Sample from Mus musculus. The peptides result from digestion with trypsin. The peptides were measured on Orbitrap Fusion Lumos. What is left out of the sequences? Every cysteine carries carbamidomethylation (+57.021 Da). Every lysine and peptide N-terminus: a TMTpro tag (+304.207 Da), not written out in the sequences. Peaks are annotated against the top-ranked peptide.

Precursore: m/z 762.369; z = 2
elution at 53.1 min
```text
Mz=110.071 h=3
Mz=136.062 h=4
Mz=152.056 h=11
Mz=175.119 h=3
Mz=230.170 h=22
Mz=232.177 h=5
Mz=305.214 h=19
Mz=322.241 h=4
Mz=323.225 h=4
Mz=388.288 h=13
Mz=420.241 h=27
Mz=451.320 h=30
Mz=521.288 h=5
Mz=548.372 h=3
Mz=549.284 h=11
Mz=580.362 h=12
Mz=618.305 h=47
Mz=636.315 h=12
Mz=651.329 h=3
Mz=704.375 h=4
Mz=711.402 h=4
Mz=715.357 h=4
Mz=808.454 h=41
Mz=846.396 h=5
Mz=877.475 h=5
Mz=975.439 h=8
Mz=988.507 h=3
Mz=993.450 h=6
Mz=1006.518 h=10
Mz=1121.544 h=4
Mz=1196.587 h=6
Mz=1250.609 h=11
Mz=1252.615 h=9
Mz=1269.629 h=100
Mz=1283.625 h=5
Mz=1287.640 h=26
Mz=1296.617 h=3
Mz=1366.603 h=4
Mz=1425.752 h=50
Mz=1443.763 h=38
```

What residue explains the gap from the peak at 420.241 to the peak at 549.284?
Peak-to-peak difference 129.043; matches glutamate (E), residue mass 129.043.

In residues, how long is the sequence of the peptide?
7 amino acid residues.

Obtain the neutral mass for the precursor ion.
First m/z − 1.00728, then × 2: 1522.723 Da.

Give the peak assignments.
451.320 -> y1 +K, 580.362 -> y2 +E, 711.402 -> y3 +M, 808.454 -> y4 +P, 420.241 -> b1 +D, 549.284 -> b2 +E, 877.475 -> y5-H3PO4, 1006.518 -> y6-H3PO4, 618.305 -> b3-H3PO4, 715.357 -> b4-H3PO4, 846.396 -> b5-H3PO4, 521.288 -> a2, 305.214 -> cleaved tag

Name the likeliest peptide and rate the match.
DES(ph)PMEK
Certainty: 99%

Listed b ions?
b1 and b2.